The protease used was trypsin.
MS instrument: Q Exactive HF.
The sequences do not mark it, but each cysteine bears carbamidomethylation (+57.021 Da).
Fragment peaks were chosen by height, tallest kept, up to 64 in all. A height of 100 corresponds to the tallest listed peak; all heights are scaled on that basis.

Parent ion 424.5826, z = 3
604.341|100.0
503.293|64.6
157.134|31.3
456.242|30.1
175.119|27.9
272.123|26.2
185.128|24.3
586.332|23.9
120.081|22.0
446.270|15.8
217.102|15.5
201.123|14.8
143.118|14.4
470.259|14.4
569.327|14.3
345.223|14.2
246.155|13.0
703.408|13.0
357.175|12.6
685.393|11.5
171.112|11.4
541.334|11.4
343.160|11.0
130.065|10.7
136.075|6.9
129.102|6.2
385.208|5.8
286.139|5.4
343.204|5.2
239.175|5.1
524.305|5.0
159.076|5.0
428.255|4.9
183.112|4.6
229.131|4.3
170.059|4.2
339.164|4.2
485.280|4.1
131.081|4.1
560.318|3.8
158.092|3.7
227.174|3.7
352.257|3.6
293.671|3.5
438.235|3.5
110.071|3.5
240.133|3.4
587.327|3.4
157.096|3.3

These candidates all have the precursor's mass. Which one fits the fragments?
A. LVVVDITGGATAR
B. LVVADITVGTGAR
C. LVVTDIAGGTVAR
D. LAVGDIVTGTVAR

Option D: LAVGDIVTGTVAR. For the b and y ions, the match counts are 2 for A, 3 for B, 6 for C and 10 for D.

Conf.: 99%
Annotation:
129.102,VG-CO internal
131.081,TG-CO internal
143.118,AV-CO internal
157.096,VG internal
157.134,a2
158.092,y1-NH3
159.076,TG internal
171.112,AV internal
175.119,y1
183.112,VT-H2O internal
185.128,b2
201.123,VT internal
229.131,y2-NH3
246.155,y2
272.123,VGD internal
286.139,GDI internal
293.671,y6-H2O++
343.160,AVGD internal
343.204,y7-H2O++
345.223,y3
385.208,VGDI internal
428.255,y4-H2O
438.235,b5-H2O
446.270,y4
456.242,b5
485.280,y5-H2O
503.293,y5
541.334,a6
569.327,b6
586.332,y6-H2O
604.341,y6
685.393,y7-H2O
703.408,y7